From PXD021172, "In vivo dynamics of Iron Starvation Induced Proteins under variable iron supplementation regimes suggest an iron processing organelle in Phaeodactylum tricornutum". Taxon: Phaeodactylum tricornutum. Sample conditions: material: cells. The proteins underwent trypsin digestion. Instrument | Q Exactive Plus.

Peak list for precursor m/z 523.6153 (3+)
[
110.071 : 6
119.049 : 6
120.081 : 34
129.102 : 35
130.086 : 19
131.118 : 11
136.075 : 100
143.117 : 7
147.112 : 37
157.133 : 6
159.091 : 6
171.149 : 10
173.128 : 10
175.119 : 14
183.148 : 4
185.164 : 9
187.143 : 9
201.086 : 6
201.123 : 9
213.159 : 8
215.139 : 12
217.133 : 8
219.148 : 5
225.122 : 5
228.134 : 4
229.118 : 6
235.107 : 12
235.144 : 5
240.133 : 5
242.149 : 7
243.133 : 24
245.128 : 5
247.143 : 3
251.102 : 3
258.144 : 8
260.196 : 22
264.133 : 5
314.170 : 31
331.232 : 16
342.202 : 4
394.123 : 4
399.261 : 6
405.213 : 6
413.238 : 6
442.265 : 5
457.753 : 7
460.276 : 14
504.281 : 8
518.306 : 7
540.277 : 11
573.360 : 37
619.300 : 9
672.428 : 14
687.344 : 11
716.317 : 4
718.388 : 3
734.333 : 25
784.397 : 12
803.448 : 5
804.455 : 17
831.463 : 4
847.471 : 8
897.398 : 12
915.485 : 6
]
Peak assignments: [(147.112, "y1 +K"), (260.196, "y2 +I"), (331.232, "y3 +A"), (460.276, "y4 +E"), (573.360, "y5 +L"), (672.428, "y6 +V"), (258.144, "b2 +KE"), (405.213, "b3 +F"), (504.281, "b4 +V"), (734.333, "b6 +DD"), (897.398, "b7 +Y"), (129.102, "y1-H2O"), (130.086, "y1-NH3"), (442.265, "y4-H2O"), (240.133, "b2-H2O"), (716.317, "b6-H2O"), (185.164, "int(VL-CO)"), (201.086, "int(EA)"), (213.159, "int(VL)"), (215.139, "int(LE-CO)"), (219.148, "int(FV-CO)"), (225.122, "int(LE-H2O)"), (243.133, "int(LE)"), (247.143, "int(FV)"), (314.170, "int(LEA)"), (342.202, "int(VLE)"), (394.123, "int(DDY)"), (413.238, "int(VLEA)"), (120.081, "F immonium"), (136.075, "Y immonium")]
Assignment: KEFVDDYVLEAIK
Est. probability: 90%
Other candidates: -
Monoisotopic mass: 1567.8134 Da
Mass error: +6.8 ppm
Explained intensity: 67%
Cleavages seen: 10 of 12
Organism: Phaeodactylum tricornutum
Order not fixed by the main ion series: K1-E2